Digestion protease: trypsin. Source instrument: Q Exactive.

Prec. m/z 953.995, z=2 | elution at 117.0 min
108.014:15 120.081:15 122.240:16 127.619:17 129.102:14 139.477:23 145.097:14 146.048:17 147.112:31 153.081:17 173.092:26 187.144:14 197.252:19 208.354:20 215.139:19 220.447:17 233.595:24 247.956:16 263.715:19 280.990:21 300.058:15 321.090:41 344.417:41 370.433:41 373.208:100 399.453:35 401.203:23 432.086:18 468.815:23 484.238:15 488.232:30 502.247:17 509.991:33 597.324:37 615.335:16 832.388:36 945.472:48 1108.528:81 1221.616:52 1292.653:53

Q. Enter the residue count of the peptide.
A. Residues: 18.

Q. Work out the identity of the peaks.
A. 147.112: y1 +K, 373.208: y3 +PE, 488.232: y4 +D, 832.388: y8, 945.472: y9 +L, 1108.528: y10 +Y, 1221.616: y11 +L, 1292.653: y12 +A, 173.092: b2 +AT, 401.203: b4 +LD, 502.247: b5 +T, 615.335: b6 +L, 129.102: y1-H2O, 484.238: b5-H2O, 597.324: b6-H2O, 145.097: a2, 187.144: int(TL-CO), 215.139: int(TL)

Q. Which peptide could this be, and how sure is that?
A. ATLDTLALYLACGIDPEK (very high)